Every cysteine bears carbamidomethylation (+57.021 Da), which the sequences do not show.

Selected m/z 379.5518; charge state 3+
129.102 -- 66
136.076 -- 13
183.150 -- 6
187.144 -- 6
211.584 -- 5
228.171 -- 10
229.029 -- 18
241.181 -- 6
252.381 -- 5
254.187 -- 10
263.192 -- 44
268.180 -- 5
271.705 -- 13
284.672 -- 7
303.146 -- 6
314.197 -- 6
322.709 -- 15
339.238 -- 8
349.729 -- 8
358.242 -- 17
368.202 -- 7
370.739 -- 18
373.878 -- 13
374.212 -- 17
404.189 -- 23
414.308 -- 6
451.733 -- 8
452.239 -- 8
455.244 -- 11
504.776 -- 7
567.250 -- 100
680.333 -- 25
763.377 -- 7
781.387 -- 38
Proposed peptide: KVKTIYRND
Confidence: secure, 99%
Alternative assignments: none found
Modifications: none; Calculated mass: 1135.6350 Da; Precursor error: -1.2 ppm; Share of listed intensity explained: 48%; Bonds covered: 6 of 8; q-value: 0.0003; Organism: Homo sapiens; Neutral mass: 1135.634 Da; Stretches of unproven order: R7-D9
Interpreted peaks: 136.076 Imm-Y | 228.171 b2 | 339.238 b3-NH3 | 373.878 precursor-NH3+++ | 374.212 precursor-NH3+++ M+1 | 404.189 y3 | 455.244 y7++ | 504.776 y8++ | 567.250 y4 | 680.333 y5 | 763.377 y6-H2O | 781.387 y6

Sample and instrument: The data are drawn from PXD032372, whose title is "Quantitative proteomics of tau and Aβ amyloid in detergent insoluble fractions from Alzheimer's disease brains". Sample origin: Homo sapiens. Sample conditions: material: frontal cortex; clinical group: Alzheimer's disease. The digesting enzyme was Lys-N. Which instrument and fragmentation? Orbitrap Eclipse and HCD.